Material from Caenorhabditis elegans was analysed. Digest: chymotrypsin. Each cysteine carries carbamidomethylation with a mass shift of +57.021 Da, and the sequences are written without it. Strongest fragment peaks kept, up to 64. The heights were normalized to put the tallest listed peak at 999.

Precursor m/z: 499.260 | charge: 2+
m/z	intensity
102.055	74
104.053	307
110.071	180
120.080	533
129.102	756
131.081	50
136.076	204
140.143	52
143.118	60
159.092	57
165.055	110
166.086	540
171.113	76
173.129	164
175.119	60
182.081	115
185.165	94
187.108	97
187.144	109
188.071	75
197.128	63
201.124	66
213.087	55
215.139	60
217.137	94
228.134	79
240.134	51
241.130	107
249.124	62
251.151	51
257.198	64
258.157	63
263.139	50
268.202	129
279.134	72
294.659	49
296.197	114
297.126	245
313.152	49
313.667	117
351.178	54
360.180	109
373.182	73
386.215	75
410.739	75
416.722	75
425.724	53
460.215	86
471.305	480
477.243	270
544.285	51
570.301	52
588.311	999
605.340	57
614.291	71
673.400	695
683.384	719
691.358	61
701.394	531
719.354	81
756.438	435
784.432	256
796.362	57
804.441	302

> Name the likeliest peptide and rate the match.
#1 TRDSKIMF: high, 99%

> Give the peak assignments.
166.086: y1 +F, 297.126: y2 +M, 258.157: b2 +TR, 373.182: b3 +D, 460.215: b4 +S, 588.311: b5 +K, 294.659: b5(2+), 701.394: b6 +I, 416.722: b7(2+) +M, 241.130: b2-NH3, 570.301: b5-H2O, 683.384: b6-H2O, 673.400: a6, 104.053: immonium M, 120.080: immonium F

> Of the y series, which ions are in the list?
y1 and y2.